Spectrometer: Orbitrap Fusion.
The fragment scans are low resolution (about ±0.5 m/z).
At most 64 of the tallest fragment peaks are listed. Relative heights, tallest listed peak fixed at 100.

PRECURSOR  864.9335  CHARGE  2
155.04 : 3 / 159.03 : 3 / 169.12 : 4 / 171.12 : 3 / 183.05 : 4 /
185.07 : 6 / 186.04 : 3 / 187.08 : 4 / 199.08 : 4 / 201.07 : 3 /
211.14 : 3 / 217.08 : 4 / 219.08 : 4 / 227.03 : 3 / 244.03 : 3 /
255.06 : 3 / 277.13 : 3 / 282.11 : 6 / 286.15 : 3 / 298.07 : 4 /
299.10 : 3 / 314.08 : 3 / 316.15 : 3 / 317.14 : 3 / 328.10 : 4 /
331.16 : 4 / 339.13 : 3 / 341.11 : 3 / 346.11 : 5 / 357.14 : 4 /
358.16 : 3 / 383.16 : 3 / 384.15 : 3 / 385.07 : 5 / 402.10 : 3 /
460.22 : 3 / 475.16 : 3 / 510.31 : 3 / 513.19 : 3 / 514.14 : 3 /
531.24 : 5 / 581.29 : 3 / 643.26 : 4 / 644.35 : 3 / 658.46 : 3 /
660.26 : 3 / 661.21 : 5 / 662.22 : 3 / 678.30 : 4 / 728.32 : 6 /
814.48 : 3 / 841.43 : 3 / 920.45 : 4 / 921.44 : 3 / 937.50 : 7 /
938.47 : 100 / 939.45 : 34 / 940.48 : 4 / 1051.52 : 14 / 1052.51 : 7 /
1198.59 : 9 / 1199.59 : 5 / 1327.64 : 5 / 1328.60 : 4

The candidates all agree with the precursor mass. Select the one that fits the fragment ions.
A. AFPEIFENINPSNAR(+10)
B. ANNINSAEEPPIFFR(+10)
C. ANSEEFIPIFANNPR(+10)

Candidate C: ANSEEFIPIFANNPR(+10). Series b and y, matched ions: 5 for A, 4 for B and 14 for C.

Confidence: 99%
Peak assignments:
185.07,y1 +R(+10)
282.11,y2 +P
510.31,y4 +NN
581.29,y5 +A
728.32,y6 +F
841.43,y7 +I
938.47,y8 +P
1051.52,y9 +I
1198.59,y10 +F
1327.64,y11 +E
186.04,b2 +AN
402.10,b4 +SE
531.24,b5 +E
678.30,b6 +F
920.45,y8-H2O
169.12,b2-NH3
255.06,b3-H2O
384.15,b4-H2O
385.07,b4-NH3
513.19,b5-H2O
660.26,b6-H2O
661.21,b6-NH3
939.45,y8 isotope
1052.51,y9 isotope
1199.59,y10 isotope
1328.60,y11 isotope